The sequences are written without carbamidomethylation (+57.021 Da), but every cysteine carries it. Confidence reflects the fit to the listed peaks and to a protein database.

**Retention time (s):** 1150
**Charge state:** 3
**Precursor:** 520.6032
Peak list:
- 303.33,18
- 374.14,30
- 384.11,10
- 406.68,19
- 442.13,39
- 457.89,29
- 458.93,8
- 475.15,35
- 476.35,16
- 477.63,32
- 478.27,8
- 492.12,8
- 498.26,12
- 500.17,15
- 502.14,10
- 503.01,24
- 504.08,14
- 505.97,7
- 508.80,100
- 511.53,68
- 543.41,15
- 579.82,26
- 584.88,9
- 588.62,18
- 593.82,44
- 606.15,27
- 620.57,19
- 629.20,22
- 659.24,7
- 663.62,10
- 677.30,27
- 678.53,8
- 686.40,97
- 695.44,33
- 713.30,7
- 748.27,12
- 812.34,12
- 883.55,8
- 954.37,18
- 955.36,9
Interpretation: AVNVNTNVAAMTAQR 99%
Modified residues: none | Elemental formula: C63H110N22O22S | Precursor mass error: -0.5 ppm | Bonds covered: 9 of 14 | Taxon: Vibrio cholerae | Observed mass: 1558.788 Da
Assigned peaks:
y3+ 374.14
b4+ 384.11
b8++ 406.68
b9++ 442.13
y4+ 475.15
b10++ 477.63
b5+ 498.26
b11++ 543.41
b12-H2O++ 584.88
y11++ 588.62
b12++ 593.82
y5+ 606.15
b13++ or y12-H2O++ 629.20
y6-H2O+ 659.24
y6+ 677.30
y13++ 695.44
b7+ 713.30
y7+ 748.27
b8+ 812.34
b9+ 883.55
b10+ 954.37
b10+ isotope 955.36

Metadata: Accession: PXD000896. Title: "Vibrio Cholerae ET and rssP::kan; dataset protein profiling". The specimen is from Vibrio cholerae. The protease used was trypsin. MS instrument: LTQ Orbitrap Velos. Fragment masses are of low resolution, good to about 0.5 m/z.